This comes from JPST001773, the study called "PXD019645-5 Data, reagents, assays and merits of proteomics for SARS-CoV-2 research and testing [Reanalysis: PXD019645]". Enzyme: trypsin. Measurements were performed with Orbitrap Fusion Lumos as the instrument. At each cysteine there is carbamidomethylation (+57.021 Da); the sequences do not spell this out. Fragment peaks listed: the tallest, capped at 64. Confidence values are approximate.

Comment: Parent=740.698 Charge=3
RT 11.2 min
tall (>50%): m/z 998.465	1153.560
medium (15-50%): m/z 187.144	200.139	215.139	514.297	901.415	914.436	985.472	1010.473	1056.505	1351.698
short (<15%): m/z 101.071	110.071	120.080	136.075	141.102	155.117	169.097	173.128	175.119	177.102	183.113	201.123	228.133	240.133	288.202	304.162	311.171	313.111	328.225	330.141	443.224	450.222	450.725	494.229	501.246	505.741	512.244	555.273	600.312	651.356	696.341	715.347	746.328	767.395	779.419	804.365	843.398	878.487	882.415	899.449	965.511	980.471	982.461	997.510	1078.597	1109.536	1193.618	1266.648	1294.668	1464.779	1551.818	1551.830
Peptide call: VQIHSMADQVLPPGWQEER [confident]
Modified residues: none | Share of listed intensity explained: 34% | Bonds covered: 11 of 18
Fragment matches: 101.071 -> imm(Q) | 110.071 -> imm(H) | 175.119 -> y1 | 200.139 -> a2 | 228.133 -> b2 | 304.162 -> y2 | 505.741 -> b9^2 | 555.273 -> b10^2 | 696.341 -> b6 | 767.395 -> b7 | 804.365 -> y6 | 882.415 -> b8 | 901.415 -> y7 | 980.471 -> y8-H2O | 998.465 -> y8 | 1010.473 -> b9 | 1109.536 -> b10